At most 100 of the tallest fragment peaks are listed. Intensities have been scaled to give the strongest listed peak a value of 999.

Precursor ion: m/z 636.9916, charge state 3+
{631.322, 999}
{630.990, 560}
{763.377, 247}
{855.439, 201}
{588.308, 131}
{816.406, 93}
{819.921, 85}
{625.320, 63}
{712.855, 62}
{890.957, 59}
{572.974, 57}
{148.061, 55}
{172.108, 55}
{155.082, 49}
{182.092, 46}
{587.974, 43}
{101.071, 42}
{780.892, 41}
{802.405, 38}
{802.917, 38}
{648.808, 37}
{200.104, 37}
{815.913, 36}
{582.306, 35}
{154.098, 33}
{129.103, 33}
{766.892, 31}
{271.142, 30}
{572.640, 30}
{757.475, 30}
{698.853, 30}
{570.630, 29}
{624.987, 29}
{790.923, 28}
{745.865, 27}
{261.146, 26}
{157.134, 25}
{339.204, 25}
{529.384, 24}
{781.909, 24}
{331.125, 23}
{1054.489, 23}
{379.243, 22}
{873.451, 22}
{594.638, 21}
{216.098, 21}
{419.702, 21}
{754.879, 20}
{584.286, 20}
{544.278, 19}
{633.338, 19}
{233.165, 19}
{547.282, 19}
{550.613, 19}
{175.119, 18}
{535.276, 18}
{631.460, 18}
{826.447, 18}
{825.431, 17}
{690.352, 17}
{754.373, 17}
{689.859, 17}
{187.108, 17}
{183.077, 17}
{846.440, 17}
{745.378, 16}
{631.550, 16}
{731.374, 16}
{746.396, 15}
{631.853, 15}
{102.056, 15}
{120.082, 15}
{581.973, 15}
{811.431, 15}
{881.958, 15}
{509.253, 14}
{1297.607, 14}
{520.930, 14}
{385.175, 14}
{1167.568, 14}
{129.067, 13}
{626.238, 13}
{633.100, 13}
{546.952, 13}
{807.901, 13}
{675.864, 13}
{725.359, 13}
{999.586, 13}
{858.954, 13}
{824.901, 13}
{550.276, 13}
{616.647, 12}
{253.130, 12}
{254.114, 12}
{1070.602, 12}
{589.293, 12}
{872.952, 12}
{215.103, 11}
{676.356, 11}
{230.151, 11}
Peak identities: y1 +E = 148.061; y2 +L = 261.146; y7 = 588.308; y11 = 1054.489; y12 +I = 1167.568; y14 2+ +KE = 712.855; y15 2+ +T = 763.377; y16 2+ +I = 819.921; y16 3+ = 546.952; y17 2+ +A = 855.439; y17 3+ = 570.630; y18 2+ +A = 890.957; b2 +QA = 200.104; b3 +A = 271.142; b13 2+ = 689.859; y15-H2O 2+ = 754.373; y17-H2O 2+ = 846.440; y18-H2O 2+ = 881.958; b2-H2O = 182.092; b2-NH3 = 183.077; b3-H2O = 253.130; b3-NH3 = 254.114; b16-NH3 2+ = 780.892; b17-H2O 2+ = 815.913; b17-NH3 2+ = 816.406; b18-NH3 2+ = 872.952; a1 = 101.071; a2 = 172.108; precursor-H2O 3+ = 630.990; precursor-NH3 3+ = 631.322; internal GA = 129.067; internal TK = 230.151; immonium E = 102.056; y16 3+ 13C = 547.282; y15-H2O 2+ 13C = 754.879; b18-NH3 2+ 13C = 873.451
Best hit: QAAITKEISEIVGGAAALE with a calcium ion in place of two protons (+37.947 Da); the site is not settled - 90%

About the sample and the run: Sample organism: Desulfofundulus sp. TPOSR. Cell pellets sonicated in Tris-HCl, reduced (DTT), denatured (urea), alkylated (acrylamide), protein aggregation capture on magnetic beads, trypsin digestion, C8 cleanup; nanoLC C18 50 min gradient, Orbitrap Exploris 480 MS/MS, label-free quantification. Experimental condition: strain: TPOSR (DSM 110707); genome: GCF_011393055.1; material: cells; treatment: lactate (20 mM) as electron donor; time: mid-exponential phase. Cleavage enzyme: trypsin. Acquisition details: instrument Orbitrap Exploris 480, fragmentation HCD.